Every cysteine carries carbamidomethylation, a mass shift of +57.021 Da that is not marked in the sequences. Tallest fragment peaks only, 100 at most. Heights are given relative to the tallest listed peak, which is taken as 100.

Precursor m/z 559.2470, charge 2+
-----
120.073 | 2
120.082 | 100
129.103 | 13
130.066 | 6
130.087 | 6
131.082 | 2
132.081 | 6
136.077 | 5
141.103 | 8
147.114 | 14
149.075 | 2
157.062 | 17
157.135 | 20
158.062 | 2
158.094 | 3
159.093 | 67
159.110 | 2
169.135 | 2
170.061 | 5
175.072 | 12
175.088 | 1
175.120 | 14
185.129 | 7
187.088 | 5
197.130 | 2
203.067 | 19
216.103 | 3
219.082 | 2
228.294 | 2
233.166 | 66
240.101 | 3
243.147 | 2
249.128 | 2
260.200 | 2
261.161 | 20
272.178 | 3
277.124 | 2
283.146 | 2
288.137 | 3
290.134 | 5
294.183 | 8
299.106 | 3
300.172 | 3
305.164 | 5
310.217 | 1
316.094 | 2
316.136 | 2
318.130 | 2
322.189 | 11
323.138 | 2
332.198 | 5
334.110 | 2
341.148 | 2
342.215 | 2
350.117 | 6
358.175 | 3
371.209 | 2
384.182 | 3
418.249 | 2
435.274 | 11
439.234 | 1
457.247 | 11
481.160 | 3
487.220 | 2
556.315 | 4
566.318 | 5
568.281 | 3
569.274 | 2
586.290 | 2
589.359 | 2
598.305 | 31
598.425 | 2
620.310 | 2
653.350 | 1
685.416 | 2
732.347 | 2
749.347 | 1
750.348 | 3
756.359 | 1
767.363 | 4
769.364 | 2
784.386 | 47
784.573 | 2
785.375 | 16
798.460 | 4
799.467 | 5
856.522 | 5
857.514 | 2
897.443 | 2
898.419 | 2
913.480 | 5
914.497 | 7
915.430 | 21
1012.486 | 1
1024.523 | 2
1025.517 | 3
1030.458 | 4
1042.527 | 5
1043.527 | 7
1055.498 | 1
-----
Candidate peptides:
* SDMW(+15.99)M(+15.99)IFR	secure
Modified residues: oxidation on W4 and oxidation on M5; Chemical formula: C49H72N12O14S2; Calculated monoisotopic mass: 1116.4732 Da; Explained intensity: 55%; Bonds covered: 6 of 7; Measured neutral mass: 1116.479 Da
Fragment assignments: 120.082 -> F immonium, 159.093 -> W immonium, 233.166 -> int. IF-CO, 784.386 -> y5, 915.430 -> y6, 261.161 -> int. IF, 203.067 -> b2, 175.120 -> y1, 175.072 -> a2, 435.274 -> y3, 322.189 -> y2, 350.117 -> int. W(+15.99)M(+15.99), 305.164 -> y2-NH3, 767.363 -> y5-NH3, 1030.458 -> y7, 384.182 -> y5-NH3++, 481.160 -> int. MW(+15.99)M(+15.99), 158.094 -> y1-NH3, 283.146 -> y4-NH3++, 334.110 -> b3, 418.249 -> y3-NH3

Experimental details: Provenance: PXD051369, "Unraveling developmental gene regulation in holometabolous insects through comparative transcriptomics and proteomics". Sample organism: Bombyx mori. Sample conditions: material: whole animal; time: egg, freshly laid (white); stage: egg. Peptides were generated by digestion with trypsin. MS2 spectra: HCD, acquired on Orbitrap Exploris 480.